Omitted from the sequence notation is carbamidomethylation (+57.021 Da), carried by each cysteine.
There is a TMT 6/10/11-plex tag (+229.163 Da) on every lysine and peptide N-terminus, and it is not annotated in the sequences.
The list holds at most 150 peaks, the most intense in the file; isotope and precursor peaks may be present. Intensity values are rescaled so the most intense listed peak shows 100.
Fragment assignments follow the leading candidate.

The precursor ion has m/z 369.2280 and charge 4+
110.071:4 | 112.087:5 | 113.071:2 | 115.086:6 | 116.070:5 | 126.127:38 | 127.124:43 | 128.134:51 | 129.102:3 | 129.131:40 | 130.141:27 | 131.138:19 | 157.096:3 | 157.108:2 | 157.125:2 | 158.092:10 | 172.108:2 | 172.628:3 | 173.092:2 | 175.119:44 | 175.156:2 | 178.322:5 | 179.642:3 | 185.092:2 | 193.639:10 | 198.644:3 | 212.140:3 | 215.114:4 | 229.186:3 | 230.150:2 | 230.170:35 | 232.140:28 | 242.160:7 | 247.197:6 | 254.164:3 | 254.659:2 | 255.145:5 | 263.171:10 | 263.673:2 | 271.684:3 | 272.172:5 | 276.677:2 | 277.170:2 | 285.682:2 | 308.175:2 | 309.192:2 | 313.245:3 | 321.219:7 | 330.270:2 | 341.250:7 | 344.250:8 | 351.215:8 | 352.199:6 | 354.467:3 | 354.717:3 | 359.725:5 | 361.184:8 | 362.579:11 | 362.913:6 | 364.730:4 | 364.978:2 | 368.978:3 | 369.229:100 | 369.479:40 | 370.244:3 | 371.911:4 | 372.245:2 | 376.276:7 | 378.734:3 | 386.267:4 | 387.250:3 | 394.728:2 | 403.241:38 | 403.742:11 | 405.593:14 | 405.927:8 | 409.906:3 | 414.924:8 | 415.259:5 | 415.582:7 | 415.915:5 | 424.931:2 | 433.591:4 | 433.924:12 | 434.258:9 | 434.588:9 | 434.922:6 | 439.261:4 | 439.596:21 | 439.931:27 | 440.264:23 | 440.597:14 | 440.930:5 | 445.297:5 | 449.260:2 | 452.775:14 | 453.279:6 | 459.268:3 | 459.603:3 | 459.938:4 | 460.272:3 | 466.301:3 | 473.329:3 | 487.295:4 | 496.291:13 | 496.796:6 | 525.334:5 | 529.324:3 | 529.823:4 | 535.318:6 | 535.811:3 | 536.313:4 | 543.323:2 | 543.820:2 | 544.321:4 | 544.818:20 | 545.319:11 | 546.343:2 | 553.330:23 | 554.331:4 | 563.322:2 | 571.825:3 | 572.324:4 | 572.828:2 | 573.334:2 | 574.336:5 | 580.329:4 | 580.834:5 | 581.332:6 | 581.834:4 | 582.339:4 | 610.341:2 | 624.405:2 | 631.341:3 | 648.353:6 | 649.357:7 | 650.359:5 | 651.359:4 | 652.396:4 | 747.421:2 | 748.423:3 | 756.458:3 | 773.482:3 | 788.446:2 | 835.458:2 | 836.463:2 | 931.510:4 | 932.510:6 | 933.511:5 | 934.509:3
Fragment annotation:
| m/z | ion |
|---|---|
| 175.12 | y1 |
| 232.14 | y2 |
| 361.18 | y3 |
| 359.73 | y4^2 |
| 403.24 | y5^2 |
| 452.78 | y6^2 |
| 496.29 | y7^2 |
| 544.82 | y8^2 |
| 386.27 | b1 |
| 193.64 | b1^2 |
| 285.68 | b3^2 |
| 756.46 | b5 |
| 378.73 | b5^2 |
| 371.91 | b6^3 |
| 414.92 | b7^3 |
| 157.11 | y1-18 |
| 158.09 | y1-17 |
| 215.11 | y2-17 |
| 351.22 | y4-17^2 |
| 788.45 | y5-17 |
| 394.73 | y5-17^2 |
| 535.81 | y8-18^2 |
| 466.30 | b2-17 |
| 553.33 | b3-17 |
| 276.68 | b3-18^2 |
| 277.17 | b3-17^2 |
| 652.40 | b4-17 |
| 364.73 | precursor-18^4 |
| 369.23 | precursor^4 |
| 157.10 | internal PS-28 |
| 185.09 | internal PS |
| 445.30 | internal SK |
| 112.09 | imm(R-17) |
| 230.17 | tag ion |
| 126.13 | reporter ion |
| 127.12 | reporter ion |
| 128.13 | reporter ion |
| 129.13 | reporter ion |
| 130.14 | reporter ion |
| 131.14 | reporter ion |
| 364.98 | precursor-18^4 isotope |
| 369.48 | precursor^4 isotope |
| 372.25 | b6^3 isotope |
| 403.74 | y5^2 isotope |
| 415.26 | b7^3 isotope |
| 453.28 | y6^2 isotope |
| 496.80 | y7^2 isotope |
| 536.31 | y8-18^2 isotope |
| 545.32 | y8^2 isotope |
| 554.33 | b3-17 isotope |
Top hit: RPSVSKEGR (99%)
Modifications: only the fixed ones
Elemental formula: C57[13C]8H114N18[15N]2O18
Theoretical neutral mass: 1472.8829 Da
Mass error: -0.0 ppm
Share of listed intensity explained: 60%
Bond coverage: 8 of 8
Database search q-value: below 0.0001

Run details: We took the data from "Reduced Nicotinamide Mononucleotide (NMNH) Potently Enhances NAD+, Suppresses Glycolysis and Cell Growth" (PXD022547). Origin (species): Homo sapiens. Sample details: material: cultured cells. Digest: trypsin. Mass spectrometer: Orbitrap Fusion Lumos. Fragmentation method: HCD.